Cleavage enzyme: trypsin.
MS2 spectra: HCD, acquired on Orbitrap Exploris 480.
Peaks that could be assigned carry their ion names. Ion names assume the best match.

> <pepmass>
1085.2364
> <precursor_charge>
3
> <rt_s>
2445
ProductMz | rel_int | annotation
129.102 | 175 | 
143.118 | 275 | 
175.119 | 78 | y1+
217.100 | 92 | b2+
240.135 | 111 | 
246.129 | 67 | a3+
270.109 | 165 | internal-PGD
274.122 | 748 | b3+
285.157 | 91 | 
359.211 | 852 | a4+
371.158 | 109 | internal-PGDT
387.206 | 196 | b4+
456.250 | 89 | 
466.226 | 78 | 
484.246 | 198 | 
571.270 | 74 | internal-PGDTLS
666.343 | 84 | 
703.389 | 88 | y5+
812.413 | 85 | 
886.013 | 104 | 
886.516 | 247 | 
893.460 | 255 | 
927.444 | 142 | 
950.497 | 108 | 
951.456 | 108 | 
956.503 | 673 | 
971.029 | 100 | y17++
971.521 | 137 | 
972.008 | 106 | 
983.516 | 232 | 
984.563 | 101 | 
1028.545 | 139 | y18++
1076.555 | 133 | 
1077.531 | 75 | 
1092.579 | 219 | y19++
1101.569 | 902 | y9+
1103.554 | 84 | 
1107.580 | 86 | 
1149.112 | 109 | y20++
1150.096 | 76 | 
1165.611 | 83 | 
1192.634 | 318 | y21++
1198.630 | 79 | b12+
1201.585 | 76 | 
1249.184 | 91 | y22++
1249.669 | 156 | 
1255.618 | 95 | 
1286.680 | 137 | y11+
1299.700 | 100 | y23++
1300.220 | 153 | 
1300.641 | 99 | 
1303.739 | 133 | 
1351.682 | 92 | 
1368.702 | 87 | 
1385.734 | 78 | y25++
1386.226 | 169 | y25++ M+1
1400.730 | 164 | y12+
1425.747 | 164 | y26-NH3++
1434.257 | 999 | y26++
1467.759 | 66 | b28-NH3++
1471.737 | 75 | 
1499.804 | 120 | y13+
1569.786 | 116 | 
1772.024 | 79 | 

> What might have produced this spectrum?
LCGIPGDTLSIQDSQLIVNGKPATEWTIQR, very strong, 99%
Probably mixed in: GFPTVVFADASGKPFGGFVGGR (2+), giving y9+ 893.460, y12+ 1165.611, y14+ 1351.682, y16+ 1569.786